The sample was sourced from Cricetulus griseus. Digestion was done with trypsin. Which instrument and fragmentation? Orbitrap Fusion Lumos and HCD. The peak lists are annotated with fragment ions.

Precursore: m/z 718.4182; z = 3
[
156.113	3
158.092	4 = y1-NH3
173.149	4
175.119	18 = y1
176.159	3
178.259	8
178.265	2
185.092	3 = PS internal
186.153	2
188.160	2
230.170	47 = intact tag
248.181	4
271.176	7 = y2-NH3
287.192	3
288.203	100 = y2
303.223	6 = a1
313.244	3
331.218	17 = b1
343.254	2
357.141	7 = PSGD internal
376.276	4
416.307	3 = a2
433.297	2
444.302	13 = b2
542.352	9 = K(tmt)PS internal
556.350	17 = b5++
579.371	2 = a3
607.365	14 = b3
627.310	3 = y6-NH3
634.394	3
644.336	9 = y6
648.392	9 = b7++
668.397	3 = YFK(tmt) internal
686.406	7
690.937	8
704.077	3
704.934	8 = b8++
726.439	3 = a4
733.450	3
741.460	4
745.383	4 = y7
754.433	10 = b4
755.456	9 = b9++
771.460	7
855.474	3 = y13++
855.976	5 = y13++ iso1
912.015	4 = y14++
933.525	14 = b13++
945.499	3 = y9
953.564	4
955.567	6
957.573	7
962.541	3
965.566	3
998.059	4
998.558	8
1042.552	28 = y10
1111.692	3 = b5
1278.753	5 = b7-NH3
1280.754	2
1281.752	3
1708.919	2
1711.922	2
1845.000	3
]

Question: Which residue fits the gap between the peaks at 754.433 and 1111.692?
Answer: The spacing comes out at 357.259. That corresponds to lysine (K) with a TMT 6/10/11-plex tag, residue mass 357.258.

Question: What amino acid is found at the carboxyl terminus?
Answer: R (arginine).

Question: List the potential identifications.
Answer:
1) (tmt)-TIYFK(tmt)PSLTPSGDLR: 0.99

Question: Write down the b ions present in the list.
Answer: b1, b2, b3, b4, b5, b7, b8, b9 and b13.

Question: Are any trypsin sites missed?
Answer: Count: 0.